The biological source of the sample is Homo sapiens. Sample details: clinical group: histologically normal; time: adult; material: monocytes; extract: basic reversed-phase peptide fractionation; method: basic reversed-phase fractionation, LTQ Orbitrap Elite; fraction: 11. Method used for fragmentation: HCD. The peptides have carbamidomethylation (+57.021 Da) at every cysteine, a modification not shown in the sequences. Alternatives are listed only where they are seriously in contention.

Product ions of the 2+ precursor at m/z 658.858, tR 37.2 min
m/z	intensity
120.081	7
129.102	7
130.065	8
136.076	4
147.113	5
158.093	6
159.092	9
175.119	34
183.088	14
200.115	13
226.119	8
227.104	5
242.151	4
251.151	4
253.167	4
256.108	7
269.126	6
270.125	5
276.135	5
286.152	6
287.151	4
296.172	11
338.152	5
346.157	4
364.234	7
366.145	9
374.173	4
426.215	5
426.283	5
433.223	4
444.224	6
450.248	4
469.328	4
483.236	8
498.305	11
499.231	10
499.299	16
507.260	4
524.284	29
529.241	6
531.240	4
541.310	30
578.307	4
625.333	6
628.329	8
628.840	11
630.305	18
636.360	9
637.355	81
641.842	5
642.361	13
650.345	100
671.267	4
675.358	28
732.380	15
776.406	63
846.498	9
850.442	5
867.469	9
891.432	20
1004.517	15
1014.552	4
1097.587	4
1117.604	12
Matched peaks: y1 at 175.119, y3 at 450.248, y4 at 578.307, y5 at 675.358, y6 at 776.406, y7 at 891.432, y8 at 1004.517, y9 at 1117.604, b1 at 200.115, b3 at 426.283, b4 at 541.310, b5 at 642.361, b7 at 867.469, y1-NH3 at 158.093, y2-NH3 at 286.152, y3-NH3 at 433.223, b2-NH3 at 296.172, b4-NH3 at 524.284, b5-NH3 at 625.333, b7-NH3 at 850.442, prec-NH3(2+) at 650.345, int. PQ at 226.119, int. QF at 276.135, immonium F at 120.081
Peptide matches:
1. [Carbamyl]-RIIDTPQFQR	confident
PTMs: carbamylation on the N-terminus; Elemental formula: C57H93N19O17; Calculated monoisotopic mass: 1315.6997 Da; Protein's organism: Homo sapiens; Order taken from the database: F8-Q9